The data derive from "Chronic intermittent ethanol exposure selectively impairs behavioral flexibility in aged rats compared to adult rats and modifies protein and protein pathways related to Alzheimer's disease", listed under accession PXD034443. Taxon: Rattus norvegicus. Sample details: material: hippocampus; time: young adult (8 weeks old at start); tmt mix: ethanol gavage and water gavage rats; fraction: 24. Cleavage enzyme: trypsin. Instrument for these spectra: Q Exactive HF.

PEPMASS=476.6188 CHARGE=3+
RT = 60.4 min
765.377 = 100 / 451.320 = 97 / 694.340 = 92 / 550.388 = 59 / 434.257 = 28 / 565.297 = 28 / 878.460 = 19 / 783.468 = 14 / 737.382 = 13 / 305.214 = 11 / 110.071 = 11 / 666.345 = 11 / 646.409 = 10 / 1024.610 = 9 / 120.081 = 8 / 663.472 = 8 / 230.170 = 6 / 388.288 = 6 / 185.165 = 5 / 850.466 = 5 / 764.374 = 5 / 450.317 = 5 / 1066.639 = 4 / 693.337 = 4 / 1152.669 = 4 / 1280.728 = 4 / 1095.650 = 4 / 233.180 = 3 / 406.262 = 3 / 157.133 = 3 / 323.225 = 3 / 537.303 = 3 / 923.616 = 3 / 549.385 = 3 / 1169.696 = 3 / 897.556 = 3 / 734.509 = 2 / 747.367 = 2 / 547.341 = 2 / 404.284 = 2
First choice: [TMTpro]-EMEALVK[TMTpro] 99%
PTMs: a TMTpro tag on the N-terminus and a TMTpro tag on K7
Chemical formula: C51[13C]14H112N10[15N]4O18S
Precursor error: -0.4 ppm
Matched intensity: 79%
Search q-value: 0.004
Precursor neutral mass: 1426.835 Da
Termini: one end was not made by the enzyme
Assigned peaks: 305.21 whole tag, 406.26 a1+, 434.26 b1+, 451.32 y1+, 537.30 a2+, 550.39 y2+, 565.30 b2+, 663.47 y3+, 666.35 a3+, 694.34 b3+, 734.51 y4+, 737.38 a4+, 747.37 b4-H2O+, 765.38 b4+, 850.47 a5+, 878.46 b5+